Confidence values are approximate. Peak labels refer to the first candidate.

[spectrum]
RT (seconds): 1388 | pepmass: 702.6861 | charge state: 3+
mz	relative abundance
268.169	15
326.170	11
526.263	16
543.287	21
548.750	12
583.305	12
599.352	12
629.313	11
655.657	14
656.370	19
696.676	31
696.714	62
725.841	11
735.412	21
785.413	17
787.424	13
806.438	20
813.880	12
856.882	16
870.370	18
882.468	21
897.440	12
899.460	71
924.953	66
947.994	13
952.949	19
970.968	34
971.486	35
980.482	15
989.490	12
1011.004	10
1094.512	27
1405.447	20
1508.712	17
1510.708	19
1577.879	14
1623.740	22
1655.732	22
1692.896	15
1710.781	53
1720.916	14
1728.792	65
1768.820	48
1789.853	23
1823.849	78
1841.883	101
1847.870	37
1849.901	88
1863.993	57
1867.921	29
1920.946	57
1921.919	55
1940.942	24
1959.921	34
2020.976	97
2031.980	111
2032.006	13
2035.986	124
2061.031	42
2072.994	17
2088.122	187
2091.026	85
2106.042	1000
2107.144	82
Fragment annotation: prec at 2106.04, y(16) at 1849.90, b(8) at 899.46, y(17) at 1920.95, b(17)-H2O²⁺ at 971.49, b(17) at 1959.92, prec-H2O³⁺ at 696.68, y(9) at 1094.51, b(15) at 1789.85, b(5) at 543.29, y(6) at 735.41, b(6) at 656.37, b(7) at 785.41, b(5)-NH3 at 526.26, b(17)²⁺ at 980.48, y(12)²⁺ at 725.84
Putative peptide: [Carbamidomethyl]-KAGTQIENIDEDFRDGLK - long shot, 15%; alternatively K[Carbamidomethyl]AGTQIENIDEDFRDGLK - long shot, 15%; alternatively something else - likely, 70%
Same sequence; the site is what is uncertain.
Precursor neutral mass: 2105.036 Da

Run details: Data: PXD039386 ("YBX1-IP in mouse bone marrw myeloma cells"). The sample under study is from Mus musculus. Conditions of this sample: material: bone marrow myeloma cells; treatment: immunoprecipitation with anti-YBX1 antibody; extract: YBX1 immunoprecipitate, in-gel trypsin digest. Proteins were proteolysed with trypsin. Measured on Q Exactive HF (CID).